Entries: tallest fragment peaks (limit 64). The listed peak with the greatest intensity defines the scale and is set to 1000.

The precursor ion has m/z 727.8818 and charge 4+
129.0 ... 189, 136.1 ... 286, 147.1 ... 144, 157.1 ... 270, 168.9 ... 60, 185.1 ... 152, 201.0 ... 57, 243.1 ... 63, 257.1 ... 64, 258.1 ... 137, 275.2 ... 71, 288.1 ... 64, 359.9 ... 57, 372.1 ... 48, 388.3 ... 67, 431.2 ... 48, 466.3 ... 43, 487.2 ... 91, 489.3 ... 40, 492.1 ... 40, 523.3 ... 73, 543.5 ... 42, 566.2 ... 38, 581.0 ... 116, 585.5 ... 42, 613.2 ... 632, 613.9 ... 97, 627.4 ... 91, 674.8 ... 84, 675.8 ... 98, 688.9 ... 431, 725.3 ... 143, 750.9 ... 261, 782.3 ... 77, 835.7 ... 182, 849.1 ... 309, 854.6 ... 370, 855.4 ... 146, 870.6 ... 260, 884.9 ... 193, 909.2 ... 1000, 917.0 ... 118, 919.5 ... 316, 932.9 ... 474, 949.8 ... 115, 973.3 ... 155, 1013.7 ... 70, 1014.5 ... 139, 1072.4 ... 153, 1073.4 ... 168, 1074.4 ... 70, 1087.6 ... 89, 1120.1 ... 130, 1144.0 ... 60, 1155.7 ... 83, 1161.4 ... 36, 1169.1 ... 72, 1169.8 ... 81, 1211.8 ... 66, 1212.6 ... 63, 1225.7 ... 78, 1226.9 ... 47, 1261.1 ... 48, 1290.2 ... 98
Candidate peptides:
* LAYGPGREEVPPEEIADRELAEVLQK (0.99)
PTMs: none
Calculated monoisotopic mass: 2907.4978 Da
Intensity explained: 54%
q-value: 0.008
Measured neutral mass: 2907.498 Da
Order not fixed by the main ion series: Y3-E8, P12-A16, R18-E22
Assignments:
129.0	y1-H2O
136.1	immonium Y
147.1	y1
157.1	a2
185.1	b2
257.1	y2-H2O
258.1	y2-NH3
275.2	y2
388.3	y3
487.2	y4
543.5	y9++
581.0	y15+++
585.5	b11++
613.2	y16+++
688.9	y18+++
782.3	y7-H2O
855.4	b16++
870.6	y15++
909.2	y24+++
932.9	y25+++
973.3	b9
1072.4	b10
1211.8	b22++
1261.1	b23++

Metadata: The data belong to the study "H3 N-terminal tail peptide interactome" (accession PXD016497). The material is from Xenopus laevis. The sample: material: egg extract; extract: biotinylated H3.3 N-terminal tail peptide pull-down, streptavidin beads. Protein cleavage by trypsin. MS2 spectra: HCD, acquired on Orbitrap Fusion. Expect fragment mass errors of up to 0.5 m/z.